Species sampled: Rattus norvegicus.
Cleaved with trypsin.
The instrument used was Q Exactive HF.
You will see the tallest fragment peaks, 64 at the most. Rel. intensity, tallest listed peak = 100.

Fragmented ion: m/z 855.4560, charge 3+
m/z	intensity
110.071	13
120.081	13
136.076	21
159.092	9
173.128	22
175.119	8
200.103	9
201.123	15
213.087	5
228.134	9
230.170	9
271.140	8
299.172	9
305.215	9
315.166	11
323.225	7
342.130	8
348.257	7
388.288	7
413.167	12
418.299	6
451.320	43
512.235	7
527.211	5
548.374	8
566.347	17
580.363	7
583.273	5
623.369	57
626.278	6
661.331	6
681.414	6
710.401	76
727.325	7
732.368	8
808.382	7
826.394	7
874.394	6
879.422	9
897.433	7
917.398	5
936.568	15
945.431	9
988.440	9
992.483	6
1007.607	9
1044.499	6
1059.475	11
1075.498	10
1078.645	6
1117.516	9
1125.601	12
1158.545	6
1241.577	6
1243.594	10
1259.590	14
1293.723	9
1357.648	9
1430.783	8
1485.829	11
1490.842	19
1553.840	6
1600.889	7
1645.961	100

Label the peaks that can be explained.
* 710.401 = y4
* 623.369 = y3
* 451.320 = y1
* 173.128 = a2
* 136.076 = immonium Y
* 566.347 = y2
* 201.123 = b2
* 936.568 = y6
* 1259.590 = b13
* 413.167 = internal PDEA
* 1125.601 = y20++
* 315.166 = b3
* 1007.607 = y7
* 305.215 = intact tag
* 299.172 = internal AVQ
* 1117.516 = b11
* 228.134 = internal IN
* 879.422 = b9-H2O
* 200.103 = internal QA
* 342.130 = internal PDE
* 271.140 = internal QAA
* 512.235 = internal PDEAV
* 808.382 = b8-H2O
* 727.325 = b7
* 897.433 = b9
* 826.394 = b8
* 1078.645 = y8
* 1241.577 = b13-H2O
* 583.273 = internal PDEAVA
* 213.087 = internal PD

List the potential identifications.
- SINPDEAVAYGAAVQAAILSGDK[TMTpro] [0.99]

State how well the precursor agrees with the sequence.
Taking 855.4558 as the calculated m/z, the error equals +0.3 ppm.